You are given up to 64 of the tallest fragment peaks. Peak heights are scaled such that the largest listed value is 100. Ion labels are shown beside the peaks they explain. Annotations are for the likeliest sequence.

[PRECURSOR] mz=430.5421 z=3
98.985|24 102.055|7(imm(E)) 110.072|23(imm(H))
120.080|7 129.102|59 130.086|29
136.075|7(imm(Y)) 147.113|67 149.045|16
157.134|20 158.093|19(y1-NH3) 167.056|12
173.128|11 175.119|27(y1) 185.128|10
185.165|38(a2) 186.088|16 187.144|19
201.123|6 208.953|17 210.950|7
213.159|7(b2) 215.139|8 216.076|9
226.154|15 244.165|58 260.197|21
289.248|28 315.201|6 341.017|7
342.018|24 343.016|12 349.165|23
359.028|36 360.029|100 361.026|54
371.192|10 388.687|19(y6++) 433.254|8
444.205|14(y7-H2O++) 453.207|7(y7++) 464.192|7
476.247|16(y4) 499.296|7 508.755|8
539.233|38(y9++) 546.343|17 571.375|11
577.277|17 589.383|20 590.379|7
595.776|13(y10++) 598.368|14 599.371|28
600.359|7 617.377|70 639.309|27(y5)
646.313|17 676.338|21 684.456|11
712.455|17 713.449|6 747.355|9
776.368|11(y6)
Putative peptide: VIGDEHYETAR
Confidence: 99%
Alternative assignments: none in contention
Modified residues: none
Elemental formula: C55H84N16O20
Precursor error: -0.2 ppm
Matched intensity: 21%
Bonds covered: 7 of 10
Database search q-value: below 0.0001
Protein: ATP synthase subunit beta (Esi_0327_0021, D7FXG1)
Position in protein: 392-402
Stretches of unproven order: G3-D4, E8-A10
Likely co-fragmented peptide: RYIIAPK/2 at m/z 430.77, with 147.11 y1, 244.17 y2, 315.20 y3, 433.25 b3, 546.34 b4, 617.38 b5

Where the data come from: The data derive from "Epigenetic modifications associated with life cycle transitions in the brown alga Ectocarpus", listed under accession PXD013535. In terms of species, the sample is from Ectocarpus siliculosus. The sample: strain: Ec32; material: histones from isolated nuclei; extract: acid-extracted histones, SDS-PAGE gel band, protease digest. For digestion, trypsin was used. The mass spectrometer used was Q Exactive HF-X, with HCD as the fragmentation method.